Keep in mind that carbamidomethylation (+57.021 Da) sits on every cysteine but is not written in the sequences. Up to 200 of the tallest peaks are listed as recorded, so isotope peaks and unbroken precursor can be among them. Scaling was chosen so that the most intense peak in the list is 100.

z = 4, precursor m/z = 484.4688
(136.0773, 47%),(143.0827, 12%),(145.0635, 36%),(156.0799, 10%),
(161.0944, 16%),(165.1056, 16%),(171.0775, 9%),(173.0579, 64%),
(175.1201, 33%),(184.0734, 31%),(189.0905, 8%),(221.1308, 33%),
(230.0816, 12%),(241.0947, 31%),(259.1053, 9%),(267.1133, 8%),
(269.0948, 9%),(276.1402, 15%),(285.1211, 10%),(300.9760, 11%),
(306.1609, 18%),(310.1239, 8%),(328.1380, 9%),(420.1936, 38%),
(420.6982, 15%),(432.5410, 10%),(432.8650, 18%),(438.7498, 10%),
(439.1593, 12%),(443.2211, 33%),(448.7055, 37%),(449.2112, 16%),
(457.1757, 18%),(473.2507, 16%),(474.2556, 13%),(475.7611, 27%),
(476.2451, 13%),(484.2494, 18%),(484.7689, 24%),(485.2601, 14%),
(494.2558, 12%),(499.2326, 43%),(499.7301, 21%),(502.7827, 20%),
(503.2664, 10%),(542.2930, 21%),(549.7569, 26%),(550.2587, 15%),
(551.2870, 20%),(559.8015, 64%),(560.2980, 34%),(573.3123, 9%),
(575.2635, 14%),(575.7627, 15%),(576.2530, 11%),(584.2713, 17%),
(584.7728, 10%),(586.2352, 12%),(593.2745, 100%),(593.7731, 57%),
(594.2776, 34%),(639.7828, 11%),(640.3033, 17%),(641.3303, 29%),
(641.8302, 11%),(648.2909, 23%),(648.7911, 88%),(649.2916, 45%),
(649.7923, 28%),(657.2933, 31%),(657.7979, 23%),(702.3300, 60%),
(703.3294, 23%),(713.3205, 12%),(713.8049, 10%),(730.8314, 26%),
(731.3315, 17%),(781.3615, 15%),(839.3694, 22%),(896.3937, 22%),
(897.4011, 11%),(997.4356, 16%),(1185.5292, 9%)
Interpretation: GDGGSTFQSTTGHCVHMR
Probability correct: 99%
Elemental formula: C77H119N27O28S2; Calculated monoisotopic mass: 1933.8159 Da; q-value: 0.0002; From protein: Heterogeneous nuclear ribonucleoprotein H (HNRNPH1, P31943); Protein positions: 277-294; Protein's organism: Homo sapiens; Observed mass: 1933.846 Da; Stretches of unproven order: G1-D2, G4-S5
Peak labels: a2 = 145.0635, b2 = 173.0579, y1 = 175.1201, b3 = 230.0816, b4-H2O = 269.0948, y2 = 306.1609, y6^2 = 420.1936, y6^2 iso1 = 420.6982, y3 = 443.2211, y7^2 = 448.7055, y7^2 iso1 = 449.2112, b6-H2O = 457.1757, y8^2 = 499.2326, y8^2 iso1 = 499.7301, y4 = 542.2930, y9^2 = 549.7569, y9^2 iso1 = 550.2587, y10-H2O^2 = 584.2713, y10-H2O^2 iso1 = 584.7728, y10^2 = 593.2745, y10^2 iso1 = 593.7731, y10^2 iso2 = 594.2776, y11-H2O^2 = 648.2909, y11-NH3^2 = 648.7911, y11-NH3^2 iso1 = 649.2916, y11-NH3^2 iso2 = 649.7923, y11^2 = 657.2933, y11^2 iso1 = 657.7979, y5 = 702.3300, y5 iso1 = 703.3294, y12^2 = 730.8314, y12^2 iso1 = 731.3315, y13^2 = 781.3615, y6 = 839.3694, y7 = 896.3937, y7 iso1 = 897.4011, y8 = 997.4356, y10 = 1185.5292

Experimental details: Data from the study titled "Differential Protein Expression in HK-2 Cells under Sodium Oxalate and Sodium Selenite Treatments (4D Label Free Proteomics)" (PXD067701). The origin of the sample is Homo sapiens. Urea lysis, FASP trypsin digestion; nanoLC (EASY nLC 1200, 30 cm C18, 150 min gradient) on Q Exactive HF-X, data-dependent acquisition, HCD top 60. Recorded for this sample: strain: HK-2; material: cells; treatment: sodium oxalate. The protease used was trypsin. Ions fragmented via HCD.